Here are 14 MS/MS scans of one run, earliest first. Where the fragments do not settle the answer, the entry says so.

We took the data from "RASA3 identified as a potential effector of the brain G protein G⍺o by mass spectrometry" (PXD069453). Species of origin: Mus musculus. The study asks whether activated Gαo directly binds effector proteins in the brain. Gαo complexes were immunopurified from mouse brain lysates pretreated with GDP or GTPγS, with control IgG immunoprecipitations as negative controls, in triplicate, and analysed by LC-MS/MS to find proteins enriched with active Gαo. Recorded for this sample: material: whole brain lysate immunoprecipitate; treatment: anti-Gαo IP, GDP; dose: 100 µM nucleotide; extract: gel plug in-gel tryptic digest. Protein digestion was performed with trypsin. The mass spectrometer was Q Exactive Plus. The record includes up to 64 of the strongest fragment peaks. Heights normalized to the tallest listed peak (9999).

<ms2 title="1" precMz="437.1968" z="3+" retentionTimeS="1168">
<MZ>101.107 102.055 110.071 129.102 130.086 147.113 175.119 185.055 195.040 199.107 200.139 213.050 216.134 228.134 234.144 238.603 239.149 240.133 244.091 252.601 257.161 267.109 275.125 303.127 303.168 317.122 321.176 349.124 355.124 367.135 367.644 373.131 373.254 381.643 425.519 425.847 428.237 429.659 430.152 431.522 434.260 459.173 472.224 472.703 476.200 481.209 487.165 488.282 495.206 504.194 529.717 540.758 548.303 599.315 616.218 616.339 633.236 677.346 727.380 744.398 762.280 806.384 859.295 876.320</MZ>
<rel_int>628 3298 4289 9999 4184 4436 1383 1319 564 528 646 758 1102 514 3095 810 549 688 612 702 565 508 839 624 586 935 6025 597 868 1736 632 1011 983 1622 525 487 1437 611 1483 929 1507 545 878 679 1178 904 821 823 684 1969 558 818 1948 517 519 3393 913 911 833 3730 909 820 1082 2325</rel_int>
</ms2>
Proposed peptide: NN(deam)HHEENISSK
Estimated confidence: 0.55
Alternative assignments: N(deam)NHHEENISSK (0.45)
From protein: Spectrin alpha chain, non-erythrocytic 1 (Sptan1, P16546)
Explained peaks, taking the likeliest candidate: 147.113: y1, 234.144: y2, 321.176: y3, 434.260: y4, 548.303: y5, 677.346: y6, 806.384: y7, 472.224: y8(2+), 540.758: y9(2+), 367.135: b3, 504.194: b4, 252.601: b4(2+), 633.236: b5, 317.122: b5(2+), 762.280: b6, 381.643: b6(2+), 876.320: b7, 495.206: b8(2+), 129.102: y1-18, 130.086: y1-17, 216.134: y2-18, 303.168: y3-18, 213.050: b2-17, 349.124: b3-18, 487.165: b4-17, 244.091: b4-17(2+), 373.131: b6-17(2+), 859.295: b7-17, 429.659: b7-18(2+), 430.152: b7-17(2+), 529.717: b9-18(2+), 476.200: a4, 431.522: prec-17(3+), 200.139: int. NI-28, 228.134: int. NI, 267.109: int. HE, 275.125: int. HH, 101.107: imm. K, 102.055: imm. E, 110.071: imm. H

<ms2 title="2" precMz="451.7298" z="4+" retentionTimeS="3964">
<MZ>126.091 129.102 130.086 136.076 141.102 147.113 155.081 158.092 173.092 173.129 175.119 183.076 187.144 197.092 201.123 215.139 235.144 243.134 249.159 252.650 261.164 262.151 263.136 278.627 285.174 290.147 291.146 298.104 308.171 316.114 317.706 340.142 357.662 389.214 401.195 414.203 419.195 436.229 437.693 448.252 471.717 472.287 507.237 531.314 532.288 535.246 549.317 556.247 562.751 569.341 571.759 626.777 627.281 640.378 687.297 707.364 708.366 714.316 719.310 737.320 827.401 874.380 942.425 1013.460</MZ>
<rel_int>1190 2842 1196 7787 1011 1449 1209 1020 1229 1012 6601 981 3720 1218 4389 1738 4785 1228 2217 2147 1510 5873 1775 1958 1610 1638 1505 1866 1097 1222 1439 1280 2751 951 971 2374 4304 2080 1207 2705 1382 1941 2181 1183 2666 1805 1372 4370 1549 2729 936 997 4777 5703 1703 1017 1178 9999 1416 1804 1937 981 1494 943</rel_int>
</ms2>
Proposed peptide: (ac)-KHQLLEADISAHEDR
Estimated confidence: 0.85
Alternative assignments: something else (0.15)
Molecular formula: C76H122N24O27 | Calculated mass: 1802.8911 Da | Bond coverage: 12 of 14 | From protein: Spectrin alpha chain, non-erythrocytic 1 (Sptan1, P16546)
Explained peaks: 175.119: y1, 290.147: y2, 556.247: y4, 278.627: y4(2+), 627.281: y5, 714.316: y6, 357.662: y6(2+), 827.401: y7, 414.203: y7(2+), 942.425: y8, 471.717: y8(2+), 1013.460: y9, 507.237: y9(2+), 571.759: y10(2+), 308.171: b2, 436.229: b3, 549.317: b4, 158.092: y1-17, 562.751: y10-18(2+), 291.146: b2-17, 532.288: b4-17, 173.129: int. IS-28, 201.123: int. IS, 215.139: int. LE-28, 243.134: int. LE, 298.104: int. EAD-18, 316.114: int. EAD

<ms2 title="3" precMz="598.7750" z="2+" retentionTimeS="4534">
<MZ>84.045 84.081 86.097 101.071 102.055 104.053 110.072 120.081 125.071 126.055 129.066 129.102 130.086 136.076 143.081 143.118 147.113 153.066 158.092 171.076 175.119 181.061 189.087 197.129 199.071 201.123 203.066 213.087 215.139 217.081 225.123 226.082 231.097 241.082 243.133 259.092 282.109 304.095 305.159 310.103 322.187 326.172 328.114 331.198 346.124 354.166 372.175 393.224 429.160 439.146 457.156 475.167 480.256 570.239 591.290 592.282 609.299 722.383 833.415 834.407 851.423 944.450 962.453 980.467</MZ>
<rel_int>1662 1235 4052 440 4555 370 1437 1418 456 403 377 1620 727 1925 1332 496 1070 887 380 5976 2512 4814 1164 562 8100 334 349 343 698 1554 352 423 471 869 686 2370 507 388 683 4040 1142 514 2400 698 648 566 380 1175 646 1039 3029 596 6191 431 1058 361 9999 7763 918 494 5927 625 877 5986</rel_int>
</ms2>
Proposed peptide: (ac)-SSEEIESAFR
Estimated confidence: 0.65
Alternative assignments: something else (0.35)
Explained peaks: 175.119: y1, 322.187: y2, 393.224: y3, 480.256: y4, 609.299: y5, 722.383: y6, 851.423: y7, 980.467: y8, 217.081: b2, 346.124: b3, 475.167: b4, 158.092: y1-17, 591.290: y5-18, 833.415: y7-18, 962.453: y8-18, 199.071: b2-18, 328.114: b3-18, 457.156: b4-18, 570.239: b5-18, 102.055: a1, 189.087: a2, 215.139: int. EI-28, 225.123: int. EI-18, 231.097: int. EE-28, 241.082: int. EE-18, 243.133: int. EI, 259.092: int. EE, 354.166: int. EEI-18, 372.175: int. EEI, 84.045: imm. E-18, 86.097: imm. L/I, 120.081: imm. F

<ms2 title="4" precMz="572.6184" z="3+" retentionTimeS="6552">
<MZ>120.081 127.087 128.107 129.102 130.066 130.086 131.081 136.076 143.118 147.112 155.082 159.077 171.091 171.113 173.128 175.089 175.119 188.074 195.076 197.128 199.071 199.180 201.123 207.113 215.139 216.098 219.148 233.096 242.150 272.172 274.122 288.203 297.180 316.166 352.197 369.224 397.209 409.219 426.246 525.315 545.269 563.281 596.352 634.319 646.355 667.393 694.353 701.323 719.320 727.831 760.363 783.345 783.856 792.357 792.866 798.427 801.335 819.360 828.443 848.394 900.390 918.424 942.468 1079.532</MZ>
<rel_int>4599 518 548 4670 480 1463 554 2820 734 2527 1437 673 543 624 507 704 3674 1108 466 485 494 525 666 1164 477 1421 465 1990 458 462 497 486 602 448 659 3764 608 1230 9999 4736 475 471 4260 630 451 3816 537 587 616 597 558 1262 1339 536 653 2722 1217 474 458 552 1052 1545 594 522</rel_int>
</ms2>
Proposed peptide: SQN(deam)GSLGSSVMAAVGPPR
Estimated confidence: 0.90
Alternative assignments: none in contention
Molecular formula: C70H118N22O26S | Calculated mass: 1714.8308 Da | Bond coverage: 10 of 17 | From protein: Signal-induced proliferation-associated 1-like protein 1 (Sipa1l1, Q8C0T5)
Explained peaks: 175.119: y1, 272.172: y2, 369.224: y3, 426.246: y4, 525.315: y5, 596.352: y6, 667.393: y7, 798.427: y8, 216.098: b2, 819.360: b9, 918.424: b10, 352.197: y3-17, 409.219: y4-17, 199.071: b2-17, 801.335: b9-18, 127.087: int. GP-28, 143.118: int. LG-28, 155.082: int. GP, 171.113: int. LG, 173.128: int. SL-28, 201.123: int. SL, 242.150: int. AAV, 274.122: int. MAA

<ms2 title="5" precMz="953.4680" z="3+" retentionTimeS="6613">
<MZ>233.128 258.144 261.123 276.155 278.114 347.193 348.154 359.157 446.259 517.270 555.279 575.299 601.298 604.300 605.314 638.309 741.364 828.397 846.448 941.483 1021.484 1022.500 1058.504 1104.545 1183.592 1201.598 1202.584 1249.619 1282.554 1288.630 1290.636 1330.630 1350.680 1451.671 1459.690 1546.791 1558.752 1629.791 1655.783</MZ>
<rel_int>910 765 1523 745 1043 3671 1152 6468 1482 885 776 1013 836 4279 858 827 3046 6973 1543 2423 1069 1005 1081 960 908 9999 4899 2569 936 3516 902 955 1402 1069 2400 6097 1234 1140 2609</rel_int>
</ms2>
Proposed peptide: AIYNIDRPDM(ox)ISYSPYISHSAVGDR via the M+2 peak
Estimated confidence: 0.85
Alternative assignments: AIYNIDRP(ox)DMISYSPYISHSAVGDR via the M+2 peak (0.05)
Molecular formula: C125H190N34O41S | Calculated mass: 2855.3548 Da | Bond coverage: 9 of 24 | From protein: Actin-binding LIM protein 2 (Ablim2, Q8BL65)
Explained peaks, taking the likeliest candidate: 517.270: y5, 604.300: y6, 741.364: y7, 828.397: y8, 941.483: y9, 1104.545: y10, 1201.598: y11, 601.298: y11(2+), 1288.630: y12, 846.448: b7, 1655.783: b14, 1058.504: b18(2+), 1183.592: y11-18, 233.128: int. PY-28, 258.144: int. SAV, 261.123: int. PY, 278.114: int. YN, 348.154: int. YSP

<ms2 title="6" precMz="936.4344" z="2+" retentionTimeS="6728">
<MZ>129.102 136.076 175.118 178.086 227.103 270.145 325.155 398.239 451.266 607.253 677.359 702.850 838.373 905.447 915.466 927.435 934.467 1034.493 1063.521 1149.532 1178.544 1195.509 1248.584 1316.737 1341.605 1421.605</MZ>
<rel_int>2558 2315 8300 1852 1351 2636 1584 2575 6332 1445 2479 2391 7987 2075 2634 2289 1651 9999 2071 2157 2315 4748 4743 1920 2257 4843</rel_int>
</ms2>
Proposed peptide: (ac)-YFDRVDENNPEYLR
Estimated confidence: 0.85
Alternative assignments: something else (0.15)
Molecular formula: C83H118N22O28 | Calculated mass: 1870.8486 Da | Bond coverage: 8 of 13 | From protein: Alpha-adducin (Add1, Q9QYC0)
Explained peaks: 175.118: y1, 451.266: y3, 677.359: y5, 905.447: y7, 1034.493: y8, 1149.532: y9, 1248.584: y10, 702.850: y11(2+), 838.373: b6, 1195.509: b9, 1421.605: b11, 607.253: b4-17, 178.086: a1, 325.155: a2, 927.435: prec-18(2+), 227.103: int. PE, 136.076: imm. Y

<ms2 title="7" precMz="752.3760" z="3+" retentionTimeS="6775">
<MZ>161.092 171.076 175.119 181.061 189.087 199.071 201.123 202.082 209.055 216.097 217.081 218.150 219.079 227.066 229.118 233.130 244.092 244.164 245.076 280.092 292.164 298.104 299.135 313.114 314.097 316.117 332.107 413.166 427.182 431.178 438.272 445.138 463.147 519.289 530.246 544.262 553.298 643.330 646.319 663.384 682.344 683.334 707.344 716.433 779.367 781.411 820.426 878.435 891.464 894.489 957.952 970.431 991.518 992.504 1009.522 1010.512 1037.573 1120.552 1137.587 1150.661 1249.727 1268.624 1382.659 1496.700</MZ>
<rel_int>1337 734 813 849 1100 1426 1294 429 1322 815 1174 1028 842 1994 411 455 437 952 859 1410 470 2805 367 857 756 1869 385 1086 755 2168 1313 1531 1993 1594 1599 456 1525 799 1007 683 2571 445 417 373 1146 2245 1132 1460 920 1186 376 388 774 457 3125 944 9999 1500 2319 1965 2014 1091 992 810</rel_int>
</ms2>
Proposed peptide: (ac)-DSAM(ox)IDDTVVIPSHQVSALAK
Estimated confidence: 0.40
Alternative assignments: something else (0.60)
Explained peaks: 218.150: y2, 716.433: y7, 1037.573: y10, 519.289: y10(2+), 1150.661: y11, 1249.727: y12, 245.076: b2, 316.117: b3, 463.147: b4, 201.123: y2-17, 227.066: b2-18, 298.104: b3-18, 445.138: b4-18, 217.081: a2, 314.097: int. DDT-18, 332.107: int. DDT, 431.178: int. DDTV

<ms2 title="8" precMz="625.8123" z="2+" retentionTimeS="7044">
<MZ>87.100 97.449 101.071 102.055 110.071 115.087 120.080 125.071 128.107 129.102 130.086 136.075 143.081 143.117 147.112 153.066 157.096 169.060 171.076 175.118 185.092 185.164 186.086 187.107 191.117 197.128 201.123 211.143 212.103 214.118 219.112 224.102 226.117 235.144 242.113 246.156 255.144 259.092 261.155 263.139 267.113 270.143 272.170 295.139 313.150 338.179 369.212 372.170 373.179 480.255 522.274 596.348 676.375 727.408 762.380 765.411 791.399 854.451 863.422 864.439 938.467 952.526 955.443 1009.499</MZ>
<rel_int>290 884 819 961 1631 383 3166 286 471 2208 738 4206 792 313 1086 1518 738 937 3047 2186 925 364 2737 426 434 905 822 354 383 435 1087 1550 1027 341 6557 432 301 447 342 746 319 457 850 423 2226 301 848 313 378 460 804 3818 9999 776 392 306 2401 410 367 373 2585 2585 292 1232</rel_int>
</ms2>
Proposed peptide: (ac)-AGAAFDPVSFAR
Estimated confidence: 0.80
Alternative assignments: something else (0.20)
Explained peaks: 175.118: y1, 246.156: y2, 480.255: y4, 676.375: y6, 791.399: y7, 938.467: y8, 1009.499: y9, 171.076: b2, 242.113: b3, 313.150: b4, 153.066: b2-18, 224.102: b3-18, 295.139: b4-18, 143.081: a2, 214.118: a3, 187.107: int. VS, 191.117: int. AF-28, 197.128: int. PV, 219.112: int. AF, 120.080: imm. F

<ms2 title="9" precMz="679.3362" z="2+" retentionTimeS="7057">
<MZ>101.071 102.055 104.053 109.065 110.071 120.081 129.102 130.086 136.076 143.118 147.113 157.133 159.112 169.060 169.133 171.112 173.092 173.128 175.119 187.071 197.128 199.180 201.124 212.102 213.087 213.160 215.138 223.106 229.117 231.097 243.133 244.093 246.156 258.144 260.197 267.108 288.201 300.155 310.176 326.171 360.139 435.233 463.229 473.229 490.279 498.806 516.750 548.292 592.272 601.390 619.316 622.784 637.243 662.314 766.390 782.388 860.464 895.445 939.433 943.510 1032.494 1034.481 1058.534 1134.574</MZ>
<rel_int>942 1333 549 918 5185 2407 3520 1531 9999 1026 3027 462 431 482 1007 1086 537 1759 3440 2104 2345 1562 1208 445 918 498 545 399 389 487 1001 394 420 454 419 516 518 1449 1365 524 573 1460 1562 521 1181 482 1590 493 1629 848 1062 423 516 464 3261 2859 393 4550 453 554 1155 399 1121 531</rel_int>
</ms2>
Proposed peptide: (+26)-LGEHEFEALMR
Estimated confidence: 0.60
Alternative assignments: something else (0.40)
Explained peaks: 175.119: y1, 490.279: y4, 619.316: y5, 766.390: y6, 1032.494: y8, 516.750: y8(2+), 197.128: b2, 326.171: b3, 463.229: b4, 592.272: b5, 169.133: a2, 435.233: a4, 102.055: imm. E, 104.053: imm. M, 110.071: imm. H, 120.081: imm. F

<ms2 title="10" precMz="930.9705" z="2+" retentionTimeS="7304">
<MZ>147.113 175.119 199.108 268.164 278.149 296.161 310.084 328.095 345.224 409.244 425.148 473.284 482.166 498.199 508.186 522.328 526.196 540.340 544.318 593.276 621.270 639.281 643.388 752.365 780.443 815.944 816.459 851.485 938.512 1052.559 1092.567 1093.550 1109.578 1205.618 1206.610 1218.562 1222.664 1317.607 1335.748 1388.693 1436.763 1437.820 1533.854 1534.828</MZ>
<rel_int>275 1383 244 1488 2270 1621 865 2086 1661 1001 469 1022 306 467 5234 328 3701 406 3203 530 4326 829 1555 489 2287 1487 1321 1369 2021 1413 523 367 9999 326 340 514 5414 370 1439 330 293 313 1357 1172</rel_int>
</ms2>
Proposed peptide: C(pyrocam)SPPTLLGNSAHVAQGLR
Estimated confidence: 0.75
Alternative assignments: something else (0.25)
Explained peaks: 175.119: y1, 345.224: y3, 473.284: y4, 544.318: y5, 643.388: y6, 780.443: y7, 851.485: y8, 938.512: y9, 1052.559: y10, 1109.578: y11, 1222.664: y12, 1335.748: y13, 1533.854: y15, 328.095: b3, 425.148: b4, 526.196: b5, 639.281: b6, 752.365: b7, 1218.562: b12, 310.084: b3-18, 508.186: b5-18, 621.270: b6-18, 498.199: a5, 199.108: int. PT, 278.149: int. PPT-18, 296.161: int. PPT, 409.244: int. PPTL, 522.328: int. PPTLL

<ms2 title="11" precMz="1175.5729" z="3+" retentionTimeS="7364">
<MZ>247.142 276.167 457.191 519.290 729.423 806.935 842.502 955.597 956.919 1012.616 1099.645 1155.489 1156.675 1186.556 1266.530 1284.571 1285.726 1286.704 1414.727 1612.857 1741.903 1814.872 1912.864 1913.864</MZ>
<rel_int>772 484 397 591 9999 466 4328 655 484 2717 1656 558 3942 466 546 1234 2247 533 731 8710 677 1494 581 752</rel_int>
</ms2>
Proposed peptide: FVSDS(ph)PKDAKEPLSTTEPTEEGSGILPLGSVTR
Estimated confidence: 0.60
Alternative assignments: FVS(ph)DSPKDAKEPLSTTEPTEEGSGILPLGSVTR (0.15); FVSDSPKDAKEPLS(ph)TTEPTEEGSGILPLGSVTR (0.05); something else (0.20)
From protein: Myosin phosphatase Rho-interacting protein (Mprip, Q5SWZ5)
Explained peaks, taking the likeliest candidate: 276.167: y2, 519.290: y5, 729.423: y7, 842.502: y8, 955.597: y9, 1012.616: y10, 1099.645: y11, 1156.675: y12, 1285.726: y13, 1414.727: y14, 1612.857: y16, 806.935: y16(2+), 1741.903: y17, 247.142: b2, 1155.489: b10, 1284.571: b11, 1912.864: b17, 956.919: b17(2+), 1186.556: b11-98, 1266.530: b11-18, 1814.872: b17-98, 457.191: int. EPTE, 1913.864: b17+i

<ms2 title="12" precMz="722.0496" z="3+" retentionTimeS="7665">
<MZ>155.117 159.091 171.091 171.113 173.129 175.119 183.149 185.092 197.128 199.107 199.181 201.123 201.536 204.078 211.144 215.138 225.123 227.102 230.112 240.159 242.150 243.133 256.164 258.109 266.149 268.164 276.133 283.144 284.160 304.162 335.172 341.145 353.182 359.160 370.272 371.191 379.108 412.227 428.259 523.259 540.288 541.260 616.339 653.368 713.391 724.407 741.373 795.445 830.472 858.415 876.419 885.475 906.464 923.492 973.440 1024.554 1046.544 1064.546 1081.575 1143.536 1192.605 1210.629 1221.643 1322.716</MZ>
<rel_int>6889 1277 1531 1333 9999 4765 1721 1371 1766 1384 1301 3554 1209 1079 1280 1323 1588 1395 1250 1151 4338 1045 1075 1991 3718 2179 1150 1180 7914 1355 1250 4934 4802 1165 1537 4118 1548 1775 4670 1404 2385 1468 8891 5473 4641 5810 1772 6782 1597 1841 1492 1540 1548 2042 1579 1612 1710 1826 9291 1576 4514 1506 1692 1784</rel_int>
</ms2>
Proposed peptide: (ac)-LQSIQETLQGTQAALQQHK
Estimated confidence: 0.85
Alternative assignments: something else (0.15)
Molecular formula: C92H154N28O32 | Calculated mass: 2163.1284 Da | Bond coverage: 12 of 18 | From protein: Myosin phosphatase Rho-interacting protein (Mprip, Q5SWZ5)
Explained peaks: 412.227: y3, 540.288: y4, 653.368: y5, 724.407: y6, 795.445: y7, 923.492: y8, 1024.554: y9, 1081.575: y10, 1322.716: y12, 284.160: b2, 371.191: b3, 741.373: b6, 523.259: y4-17, 906.464: y8-17, 1064.546: y10-17, 1192.605: y11-17, 266.149: b2-18, 353.182: b3-18, 256.164: a2

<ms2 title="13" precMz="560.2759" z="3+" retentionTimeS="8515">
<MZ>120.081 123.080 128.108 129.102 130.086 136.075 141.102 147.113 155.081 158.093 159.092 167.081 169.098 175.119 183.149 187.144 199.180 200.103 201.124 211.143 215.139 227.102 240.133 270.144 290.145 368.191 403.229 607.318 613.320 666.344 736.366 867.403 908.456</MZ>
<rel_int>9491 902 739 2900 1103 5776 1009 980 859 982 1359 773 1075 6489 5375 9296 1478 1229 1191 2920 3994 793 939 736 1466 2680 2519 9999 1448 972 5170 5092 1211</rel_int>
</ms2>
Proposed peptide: TLETPAAQMEGFLN(deam)R
Estimated confidence: 0.99
Alternative assignments: none in contention
Molecular formula: C72H115N19O25S | Calculated mass: 1677.8032 Da | Bond coverage: 8 of 14 | From protein: Spectrin beta chain, non-erythrocytic 1 (Sptbn1, Q62261)
Explained peaks: 175.119: y1, 290.145: y2, 403.229: y3, 607.318: y5, 736.366: y6, 867.403: y7, 215.139: b2, 613.320: b6, 158.093: y1-17, 666.344: b7-18, 187.144: a2, 141.102: int. PA-28, 169.098: int. PA, 200.103: int. AQ, 240.133: int. PAA, 270.144: int. TPA, 368.191: int. PAAQ, 120.081: imm. F

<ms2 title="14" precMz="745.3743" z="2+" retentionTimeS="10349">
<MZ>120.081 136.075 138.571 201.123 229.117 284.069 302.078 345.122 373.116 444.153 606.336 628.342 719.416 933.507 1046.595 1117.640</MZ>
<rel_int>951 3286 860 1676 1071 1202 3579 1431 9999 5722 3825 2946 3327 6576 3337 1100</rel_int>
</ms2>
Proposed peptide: C(pyrocam)SAAALDVLANVFR
Estimated confidence: 0.40
Alternative assignments: something else (0.60)
Explained peaks: 606.336: y5, 719.416: y6, 933.507: y8, 1046.595: y9, 1117.640: y10, 302.078: b3, 373.116: b4, 444.153: b5, 284.069: b3-18, 345.122: a4, 201.123: int. LD-28, 229.117: int. LD, 120.081: imm. F